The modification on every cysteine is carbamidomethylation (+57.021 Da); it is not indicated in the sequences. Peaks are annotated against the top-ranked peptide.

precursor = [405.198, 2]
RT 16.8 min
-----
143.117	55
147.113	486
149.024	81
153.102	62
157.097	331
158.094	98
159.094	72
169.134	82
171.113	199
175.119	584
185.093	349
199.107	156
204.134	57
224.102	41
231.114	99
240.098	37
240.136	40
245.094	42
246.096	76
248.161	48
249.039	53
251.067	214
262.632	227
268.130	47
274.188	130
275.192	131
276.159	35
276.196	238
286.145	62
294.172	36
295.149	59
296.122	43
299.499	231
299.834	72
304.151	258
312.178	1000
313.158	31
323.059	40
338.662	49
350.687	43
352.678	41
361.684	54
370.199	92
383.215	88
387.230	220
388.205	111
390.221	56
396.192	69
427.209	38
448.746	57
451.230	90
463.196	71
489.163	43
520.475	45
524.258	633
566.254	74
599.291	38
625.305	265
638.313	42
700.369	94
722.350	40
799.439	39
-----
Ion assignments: 312.178 is y(2) | 524.258 is y(4) | 175.119 is y(1) | 185.093 is b(2) | 157.097 is a(2) | 625.305 is y(5) | 304.151 is y(5)-H2O++ | 262.632 is y(4)++ | 171.113 is int(PT-CO) | 199.107 is int(PT) | 158.094 is y(1)-NH3 | 396.192 is parent-H2O++ | 286.145 is b(3) | 295.149 is y(2)-NH3 | 361.684 is y(6)++ | 268.130 is b(3)-H2O | 352.678 is y(6)-H2O++ | 722.350 is y(6) | 427.209 is y(3) | 313.158 is y(5)++
Candidate: SPTPDHR
P(correct): 99%
Runners-up: n/a
Modified residues: none
Elemental formula: C33H52N12O12
Calculated mass: 808.3828 Da
Explained intensity: 55%
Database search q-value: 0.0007
Protein: Latent-transforming growth factor beta-binding protein 1 (Ltbp1, Q8CG19)
Protein's organism: Mus musculus
Specificity: one end was not made by the enzyme

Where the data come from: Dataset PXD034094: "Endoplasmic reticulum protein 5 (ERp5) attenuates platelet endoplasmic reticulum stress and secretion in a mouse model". This one is from Mus musculus. The study asks how loss of the intracellular protein disulphide isomerase ERp5 (Pdia6) affects platelet ER stress and secretion, using mice with a platelet-specific ERp5 knockout (Pf4Cre+/ERp5fl/fl) and wild-type controls. Platelet lysates and thrombin-activated releasates were profiled by label-free proteomics. Conditions of this sample: genotype: wild type; material: platelet releasate; treatment: thrombin 0.5 U/ml; time: 5 min; sex: male. The protease here was trypsin. The fragmentation method was HCD, and the measurements were made on Q Exactive HF.